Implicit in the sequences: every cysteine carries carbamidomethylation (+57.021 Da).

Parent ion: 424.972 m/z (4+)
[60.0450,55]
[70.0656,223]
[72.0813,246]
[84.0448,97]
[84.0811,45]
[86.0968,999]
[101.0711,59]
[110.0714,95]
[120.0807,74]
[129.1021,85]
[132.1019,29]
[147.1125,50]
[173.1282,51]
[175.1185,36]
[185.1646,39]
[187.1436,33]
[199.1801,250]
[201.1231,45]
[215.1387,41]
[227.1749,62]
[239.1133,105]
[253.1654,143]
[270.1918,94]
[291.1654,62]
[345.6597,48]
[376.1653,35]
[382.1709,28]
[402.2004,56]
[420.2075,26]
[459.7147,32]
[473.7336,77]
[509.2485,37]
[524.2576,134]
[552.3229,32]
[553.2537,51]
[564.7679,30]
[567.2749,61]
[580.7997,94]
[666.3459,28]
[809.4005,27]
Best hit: LRPGQQVDLHCFAR - near certain
Formula: C73H117N25O20S
Monoisotopic mass: 1695.8627 Da
Intensity explained: 62%
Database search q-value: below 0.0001
From protein: DNA-directed RNA polymerases I and III subunit RPAC1 (CNAG_01179, J9VTD6)
Location: 200-213
Precursor neutral mass: 1695.859 Da
Residues whose order the peaks leave open: L1-R2, P3-Q5, C11-A13
Peak identities: immonium L/I (86.0968), immonium V (72.0813), immonium P (70.0656), b2-NH3 (253.1654), immonium Q-NH3 (84.0448), immonium H (110.0714), b2 (270.1918), immonium F (120.0807), immonium Q (101.0711), y6 2+ (402.2004), y4 (553.2537), y5 2+ (345.6597), y8 2+ (509.2485), y1 (175.1185), b5 (552.3229), y7 2+ (459.7147), y9-NH3 2+ (564.7679)

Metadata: This one is from Cryptococcus neoformans VNI. Conditions of this sample: strain: clinical isolate 2807 (VNI); material: cytoplasmic protein extract of yeast cells; medium: minimal medium. Proteolysis was carried out with trypsin. The instrument in this experiment was Q Exactive HF.